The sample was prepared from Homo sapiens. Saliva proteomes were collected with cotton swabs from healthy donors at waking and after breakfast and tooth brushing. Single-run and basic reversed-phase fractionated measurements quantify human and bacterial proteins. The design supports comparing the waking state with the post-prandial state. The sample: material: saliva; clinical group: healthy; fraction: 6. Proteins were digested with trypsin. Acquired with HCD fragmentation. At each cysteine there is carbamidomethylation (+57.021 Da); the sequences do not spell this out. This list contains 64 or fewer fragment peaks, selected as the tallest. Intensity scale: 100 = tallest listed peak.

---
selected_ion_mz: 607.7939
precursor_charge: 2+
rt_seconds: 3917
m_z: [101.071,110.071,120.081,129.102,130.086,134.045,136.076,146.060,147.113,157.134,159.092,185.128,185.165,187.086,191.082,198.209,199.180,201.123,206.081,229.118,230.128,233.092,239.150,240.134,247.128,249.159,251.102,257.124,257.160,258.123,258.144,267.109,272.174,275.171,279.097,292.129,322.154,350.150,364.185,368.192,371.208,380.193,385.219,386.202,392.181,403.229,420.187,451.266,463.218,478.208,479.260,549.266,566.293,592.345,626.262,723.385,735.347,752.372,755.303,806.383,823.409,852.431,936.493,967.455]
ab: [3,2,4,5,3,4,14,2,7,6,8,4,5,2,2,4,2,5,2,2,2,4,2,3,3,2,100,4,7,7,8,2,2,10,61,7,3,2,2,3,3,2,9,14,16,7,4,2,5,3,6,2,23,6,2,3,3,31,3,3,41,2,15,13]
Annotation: 147.11: y1 +K, 275.17: y2 +Q, 403.23: y3 +Q, 566.29: y4 +Y, 752.37: y5 +W, 823.41: y6 +A, 936.49: y7 +L, 279.10: b2 +N[+0.9840]Y, 392.18: b3 +L, 463.22: b4 +A, 129.10: y1-H2O, 130.09: y1-NH3, 257.16: y2-H2O, 258.14: y2-NH3, 385.22: y3-H2O, 386.20: y3-NH3, 549.27: y4-NH3, 735.35: y5-NH3, 806.38: y6-NH3, 251.10: a2, 364.19: a3, 157.13: internal LA-CO, 185.13: internal LA, 230.13: internal AW-CO, 257.12: internal QQ, 258.12: internal AW, 292.13: internal YQ, 322.15: internal WY-CO, 350.15: internal WY, 371.21: internal LAW, 420.19: internal YQQ, 478.21: internal WYQ, 101.07: Imm-Q, 136.08: Imm-Y, 159.09: Imm-W
Plausible peptides:
1. N[+0.9840]YLAWYQQK 99%
PTMs: deamidation on N1
Calculated mass: 1213.5768 Da
Neutral mass: 1213.573 Da